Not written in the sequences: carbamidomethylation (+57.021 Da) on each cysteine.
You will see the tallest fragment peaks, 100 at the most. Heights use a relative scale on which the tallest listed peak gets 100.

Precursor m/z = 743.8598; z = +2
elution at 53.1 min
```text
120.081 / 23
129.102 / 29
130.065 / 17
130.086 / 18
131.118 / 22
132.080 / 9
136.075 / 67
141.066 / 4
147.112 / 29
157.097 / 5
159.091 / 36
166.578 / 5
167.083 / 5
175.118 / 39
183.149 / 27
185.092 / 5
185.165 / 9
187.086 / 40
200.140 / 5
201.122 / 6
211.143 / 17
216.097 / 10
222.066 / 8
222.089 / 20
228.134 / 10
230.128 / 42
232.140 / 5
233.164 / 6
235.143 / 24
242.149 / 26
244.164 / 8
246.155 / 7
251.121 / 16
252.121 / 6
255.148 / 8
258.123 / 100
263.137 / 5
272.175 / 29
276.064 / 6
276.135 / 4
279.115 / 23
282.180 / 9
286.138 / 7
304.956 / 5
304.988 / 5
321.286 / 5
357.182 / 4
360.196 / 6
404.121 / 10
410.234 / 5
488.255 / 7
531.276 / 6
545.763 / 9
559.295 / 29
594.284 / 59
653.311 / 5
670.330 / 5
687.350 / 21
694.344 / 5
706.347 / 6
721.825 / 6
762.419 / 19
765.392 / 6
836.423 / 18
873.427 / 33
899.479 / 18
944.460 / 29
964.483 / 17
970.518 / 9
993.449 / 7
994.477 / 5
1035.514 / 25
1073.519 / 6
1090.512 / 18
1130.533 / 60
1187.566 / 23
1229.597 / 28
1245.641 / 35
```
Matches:
1. AWVGEAWQAQQGR	99%
Share of listed intensity explained: 34%
Bond coverage: 11 of 12
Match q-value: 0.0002
Species: Mus musculus
Residues whose order the peaks leave open: A1-W2
Peak annotations:
ion	m/z
W immonium	159.091
y(1)	175.118
a(2)	230.128
y(2)	232.140
b(2)	258.123
int(VGE)	286.138
y(3)	360.196
y(4)	488.255
y(5)	559.295
y(6)-NH3	670.330
y(6)	687.350
y(7)	873.427
y(8)	944.460
y(9)	1073.519
y(10)	1130.533
y(11)	1229.597

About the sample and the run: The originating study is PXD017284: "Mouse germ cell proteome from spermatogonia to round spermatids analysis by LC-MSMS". Sample: Mus musculus. Sample details: material: male germ cells; fraction: fraction 3. Digested with trypsin. Fragmentation was carried out by HCD, with Q Exactive HF as the instrument.